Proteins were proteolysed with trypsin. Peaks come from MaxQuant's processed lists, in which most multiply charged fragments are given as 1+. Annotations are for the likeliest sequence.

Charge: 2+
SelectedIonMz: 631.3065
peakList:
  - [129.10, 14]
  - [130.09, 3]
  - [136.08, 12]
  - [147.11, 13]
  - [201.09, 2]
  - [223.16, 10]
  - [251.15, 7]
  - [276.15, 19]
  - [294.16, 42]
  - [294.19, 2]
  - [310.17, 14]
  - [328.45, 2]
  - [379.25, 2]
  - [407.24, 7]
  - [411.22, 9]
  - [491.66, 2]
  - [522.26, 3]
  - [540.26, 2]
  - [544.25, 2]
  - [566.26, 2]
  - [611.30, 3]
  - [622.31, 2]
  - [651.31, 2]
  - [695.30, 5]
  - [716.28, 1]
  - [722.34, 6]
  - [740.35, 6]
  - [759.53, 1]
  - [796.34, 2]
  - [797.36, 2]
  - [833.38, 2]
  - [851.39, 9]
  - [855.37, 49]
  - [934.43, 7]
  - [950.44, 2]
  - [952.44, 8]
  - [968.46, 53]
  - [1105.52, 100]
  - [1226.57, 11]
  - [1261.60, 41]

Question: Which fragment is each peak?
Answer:
y_1 +K: 147.11
y_2 +Y: 310.17
y_3 +T: 411.22
y_4 +E: 540.26
y_5 +A: 611.30
y_6 +E: 740.35
y_7 +D: 855.37
y_8 +I: 968.46
y_9 +H: 1105.52
b_3 +GVH: 294.16
b_4 +I: 407.24
b_6 +DE: 651.31
b_7 +A: 722.34
b_8 +E: 851.39
b_9 +T: 952.44
y_1-NH3: 130.09
y_4-H2O: 522.26
y_8-H2O: 950.44
y_9-H2O^2: 544.25
b_3-H2O: 276.15
b_8-H2O: 833.38
b_9-H2O: 934.43
a_2: 129.10
a_4: 379.25
p-H2O^2: 622.31
int. EA: 201.09
int. HI-CO: 223.16
int. HI: 251.15
Y immonium: 136.08

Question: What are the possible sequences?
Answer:
1. GVHIDEAETYK - 99%

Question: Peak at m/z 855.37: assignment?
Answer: m/z 855.37 represents y_7, namely the last 7 residues (DEAETYK), charge 1+.